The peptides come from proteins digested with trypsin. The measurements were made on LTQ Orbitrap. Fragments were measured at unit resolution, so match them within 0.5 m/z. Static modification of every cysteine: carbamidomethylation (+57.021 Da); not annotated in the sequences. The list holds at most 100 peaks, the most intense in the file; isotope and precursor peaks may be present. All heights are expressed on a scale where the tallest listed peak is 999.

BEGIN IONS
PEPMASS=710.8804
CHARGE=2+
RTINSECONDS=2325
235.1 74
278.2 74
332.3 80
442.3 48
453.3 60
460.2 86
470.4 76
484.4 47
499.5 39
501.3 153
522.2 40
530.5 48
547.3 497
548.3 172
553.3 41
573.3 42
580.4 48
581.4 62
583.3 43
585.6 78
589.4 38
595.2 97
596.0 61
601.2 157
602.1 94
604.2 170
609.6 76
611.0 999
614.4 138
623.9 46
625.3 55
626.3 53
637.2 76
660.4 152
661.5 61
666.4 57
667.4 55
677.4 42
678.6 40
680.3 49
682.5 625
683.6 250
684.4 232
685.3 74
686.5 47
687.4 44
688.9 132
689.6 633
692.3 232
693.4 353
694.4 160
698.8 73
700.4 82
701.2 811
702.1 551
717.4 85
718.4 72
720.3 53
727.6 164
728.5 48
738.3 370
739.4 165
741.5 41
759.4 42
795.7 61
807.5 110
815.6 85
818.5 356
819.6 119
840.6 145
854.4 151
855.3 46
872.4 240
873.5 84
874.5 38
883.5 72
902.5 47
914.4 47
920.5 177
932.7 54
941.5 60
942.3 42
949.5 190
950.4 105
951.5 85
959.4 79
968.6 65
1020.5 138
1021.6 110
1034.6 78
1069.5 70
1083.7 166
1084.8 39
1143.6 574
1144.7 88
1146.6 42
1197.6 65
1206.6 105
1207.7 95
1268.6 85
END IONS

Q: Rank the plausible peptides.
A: AEHDQLLLNYAK(+6.02)
Est. probability: 0.99

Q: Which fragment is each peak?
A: 611.0 (y10^2+), 920.5 (b8), 1083.7 (y9), 727.6 (y6), 694.4 (b6), 501.3 (y4), 840.6 (y7), 614.4 (y5), 807.5 (b7), 1268.6 (b11), 1034.6 (b9), 968.6 (y8), 1197.6 (b10), 581.4 (b5), 453.3 (b4), 728.5 (y6 isotope), 484.4 (y4-NH3), 677.4 (b6-NH3), 553.3 (a5), 1084.8 (y9 isotope)

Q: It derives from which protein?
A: Lamin-B1 (Lmnb1, P14733), residues 113 to 124.